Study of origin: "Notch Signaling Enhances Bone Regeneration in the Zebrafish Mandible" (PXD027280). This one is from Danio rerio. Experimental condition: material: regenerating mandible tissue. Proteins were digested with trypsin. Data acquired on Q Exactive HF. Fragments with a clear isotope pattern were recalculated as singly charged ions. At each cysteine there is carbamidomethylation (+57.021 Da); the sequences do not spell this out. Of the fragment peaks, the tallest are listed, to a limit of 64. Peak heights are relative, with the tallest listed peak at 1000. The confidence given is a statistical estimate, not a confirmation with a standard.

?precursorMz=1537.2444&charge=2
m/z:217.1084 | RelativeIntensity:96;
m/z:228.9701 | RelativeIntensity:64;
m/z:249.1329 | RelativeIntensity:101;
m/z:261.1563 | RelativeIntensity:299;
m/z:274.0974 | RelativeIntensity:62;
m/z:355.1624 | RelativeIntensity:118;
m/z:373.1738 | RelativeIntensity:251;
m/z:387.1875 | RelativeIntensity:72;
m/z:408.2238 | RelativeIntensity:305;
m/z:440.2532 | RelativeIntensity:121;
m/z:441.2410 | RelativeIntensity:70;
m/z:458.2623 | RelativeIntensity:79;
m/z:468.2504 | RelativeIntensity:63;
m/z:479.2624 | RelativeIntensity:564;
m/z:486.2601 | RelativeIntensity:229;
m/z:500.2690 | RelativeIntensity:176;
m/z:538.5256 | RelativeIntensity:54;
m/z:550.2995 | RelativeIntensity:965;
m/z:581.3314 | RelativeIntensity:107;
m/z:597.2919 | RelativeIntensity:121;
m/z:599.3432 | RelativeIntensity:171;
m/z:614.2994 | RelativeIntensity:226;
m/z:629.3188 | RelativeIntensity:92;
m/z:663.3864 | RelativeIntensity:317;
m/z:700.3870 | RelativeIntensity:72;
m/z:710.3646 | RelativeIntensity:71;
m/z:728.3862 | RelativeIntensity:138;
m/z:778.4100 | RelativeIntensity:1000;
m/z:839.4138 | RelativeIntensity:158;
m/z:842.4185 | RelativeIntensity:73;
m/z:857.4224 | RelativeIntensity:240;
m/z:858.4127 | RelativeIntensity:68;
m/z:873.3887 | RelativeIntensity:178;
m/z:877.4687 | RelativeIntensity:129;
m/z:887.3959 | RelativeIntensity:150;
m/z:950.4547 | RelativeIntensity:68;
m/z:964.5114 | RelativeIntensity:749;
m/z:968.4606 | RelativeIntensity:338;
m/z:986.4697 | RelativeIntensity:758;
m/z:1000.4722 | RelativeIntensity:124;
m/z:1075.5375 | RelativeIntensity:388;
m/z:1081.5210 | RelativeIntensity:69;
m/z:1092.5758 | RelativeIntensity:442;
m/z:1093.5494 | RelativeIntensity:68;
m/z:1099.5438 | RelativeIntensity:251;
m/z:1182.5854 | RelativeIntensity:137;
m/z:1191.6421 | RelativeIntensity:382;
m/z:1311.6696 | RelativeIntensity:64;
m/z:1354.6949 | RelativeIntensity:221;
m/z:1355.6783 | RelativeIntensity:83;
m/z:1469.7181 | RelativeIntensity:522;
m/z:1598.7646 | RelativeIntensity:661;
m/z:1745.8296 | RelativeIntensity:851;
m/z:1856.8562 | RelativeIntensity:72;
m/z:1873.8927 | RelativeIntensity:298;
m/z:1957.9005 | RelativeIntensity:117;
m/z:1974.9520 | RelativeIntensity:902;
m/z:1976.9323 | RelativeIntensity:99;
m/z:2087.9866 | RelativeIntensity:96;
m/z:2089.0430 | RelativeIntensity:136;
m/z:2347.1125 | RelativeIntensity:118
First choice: VGTDILEEEITQFEDYVQSVDIAAFNK
How sure: 0.98
Next best: none
Modifications: none; Calculated monoisotopic mass: 3072.4815 Da; Share of listed intensity explained: 83%; Neutral mass: 3072.474 Da
Peak assignments:
m/z:217.1084 | RelativeIntensity:96 | annotation:?;
m/z:228.9701 | RelativeIntensity:64 | annotation:?;
m/z:249.1329 | RelativeIntensity:101 | annotation:?;
m/z:261.1563 | RelativeIntensity:299 | annotation:y2;
m/z:274.0974 | RelativeIntensity:62 | annotation:?;
m/z:355.1624 | RelativeIntensity:118 | annotation:b4-H2O;
m/z:373.1738 | RelativeIntensity:251 | annotation:b4;
m/z:387.1875 | RelativeIntensity:72 | annotation:internal GTDI;
m/z:408.2238 | RelativeIntensity:305 | annotation:y3;
m/z:440.2532 | RelativeIntensity:121 | annotation:?;
m/z:441.2410 | RelativeIntensity:70 | annotation:?;
m/z:458.2623 | RelativeIntensity:79 | annotation:a5;
m/z:468.2504 | RelativeIntensity:63 | annotation:b5-H2O;
m/z:479.2624 | RelativeIntensity:564 | annotation:y4;
m/z:486.2601 | RelativeIntensity:229 | annotation:b5;
m/z:500.2690 | RelativeIntensity:176 | annotation:?;
m/z:538.5256 | RelativeIntensity:54 | annotation:?;
m/z:550.2995 | RelativeIntensity:965 | annotation:y5;
m/z:581.3314 | RelativeIntensity:107 | annotation:b6-H2O;
m/z:597.2919 | RelativeIntensity:121 | annotation:?;
m/z:599.3432 | RelativeIntensity:171 | annotation:b6;
m/z:614.2994 | RelativeIntensity:226 | annotation:?;
m/z:629.3188 | RelativeIntensity:92 | annotation:?;
m/z:663.3864 | RelativeIntensity:317 | annotation:y6;
m/z:700.3870 | RelativeIntensity:72 | annotation:a7;
m/z:710.3646 | RelativeIntensity:71 | annotation:b7-H2O;
m/z:728.3862 | RelativeIntensity:138 | annotation:b7;
m/z:778.4100 | RelativeIntensity:1000 | annotation:y7;
m/z:839.4138 | RelativeIntensity:158 | annotation:b8-H2O;
m/z:842.4185 | RelativeIntensity:73 | annotation:?;
m/z:857.4224 | RelativeIntensity:240 | annotation:b8;
m/z:858.4127 | RelativeIntensity:68 | annotation:?;
m/z:873.3887 | RelativeIntensity:178 | annotation:?;
m/z:877.4687 | RelativeIntensity:129 | annotation:y8;
m/z:887.3959 | RelativeIntensity:150 | annotation:?;
m/z:950.4547 | RelativeIntensity:68 | annotation:?;
m/z:964.5114 | RelativeIntensity:749 | annotation:y9;
m/z:968.4606 | RelativeIntensity:338 | annotation:b9-H2O;
m/z:986.4697 | RelativeIntensity:758 | annotation:b9;
m/z:1000.4722 | RelativeIntensity:124 | annotation:?;
m/z:1075.5375 | RelativeIntensity:388 | annotation:y10-NH3;
m/z:1081.5210 | RelativeIntensity:69 | annotation:b10-H2O;
m/z:1092.5758 | RelativeIntensity:442 | annotation:y10;
m/z:1093.5494 | RelativeIntensity:68 | annotation:?;
m/z:1099.5438 | RelativeIntensity:251 | annotation:b10;
m/z:1182.5854 | RelativeIntensity:137 | annotation:b11-H2O;
m/z:1191.6421 | RelativeIntensity:382 | annotation:y11;
m/z:1311.6696 | RelativeIntensity:64 | annotation:?;
m/z:1354.6949 | RelativeIntensity:221 | annotation:y12;
m/z:1355.6783 | RelativeIntensity:83 | annotation:?;
m/z:1469.7181 | RelativeIntensity:522 | annotation:y13;
m/z:1598.7646 | RelativeIntensity:661 | annotation:y14;
m/z:1745.8296 | RelativeIntensity:851 | annotation:y15;
m/z:1856.8562 | RelativeIntensity:72 | annotation:y16-NH3;
m/z:1873.8927 | RelativeIntensity:298 | annotation:y16;
m/z:1957.9005 | RelativeIntensity:117 | annotation:y17-NH3;
m/z:1974.9520 | RelativeIntensity:902 | annotation:y17;
m/z:1976.9323 | RelativeIntensity:99 | annotation:?;
m/z:2087.9866 | RelativeIntensity:96 | annotation:?;
m/z:2089.0430 | RelativeIntensity:136 | annotation:?;
m/z:2347.1125 | RelativeIntensity:118 | annotation:?